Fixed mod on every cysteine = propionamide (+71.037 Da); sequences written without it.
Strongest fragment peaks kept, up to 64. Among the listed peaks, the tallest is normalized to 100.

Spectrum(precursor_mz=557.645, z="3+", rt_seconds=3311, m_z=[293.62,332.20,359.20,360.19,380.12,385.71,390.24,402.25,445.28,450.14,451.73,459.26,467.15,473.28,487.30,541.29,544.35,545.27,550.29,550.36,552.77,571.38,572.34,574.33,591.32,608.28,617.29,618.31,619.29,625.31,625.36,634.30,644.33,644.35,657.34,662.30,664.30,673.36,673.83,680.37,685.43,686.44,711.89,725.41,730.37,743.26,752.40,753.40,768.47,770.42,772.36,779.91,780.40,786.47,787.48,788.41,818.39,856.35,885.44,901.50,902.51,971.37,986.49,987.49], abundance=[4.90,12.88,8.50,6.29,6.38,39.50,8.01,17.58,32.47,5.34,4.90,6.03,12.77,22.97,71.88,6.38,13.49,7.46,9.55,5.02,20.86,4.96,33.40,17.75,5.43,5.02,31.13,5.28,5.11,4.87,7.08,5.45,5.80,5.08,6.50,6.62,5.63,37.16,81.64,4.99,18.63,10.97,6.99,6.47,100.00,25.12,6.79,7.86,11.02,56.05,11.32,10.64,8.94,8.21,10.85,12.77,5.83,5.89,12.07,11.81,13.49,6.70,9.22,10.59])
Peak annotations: y3 390.24, y4 487.30, y6 673.36, y7 770.42, y7++ 385.71, y8 885.44, y9 986.49, y10++ 550.29, b3 360.19, b4 473.28, b5 572.34, b6 685.43, b7 786.47, b8 901.50, y7-H2O 752.40, y7-NH3 753.40, y10-H2O++ 541.29, y11-NH3++ 591.32, b7-H2O 768.47, a3 332.20, a4 445.28, a5 544.35, b8 M+1 902.51, y9 M+1 987.49
Match: LYT[Dehydrated]LVLTDPDAPSRK 0.75

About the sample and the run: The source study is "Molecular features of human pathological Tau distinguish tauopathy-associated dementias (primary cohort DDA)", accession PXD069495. Taxon: Homo sapiens. Proteins were cut into peptides with trypsin. Acquisition instrument: timsTOF Pro.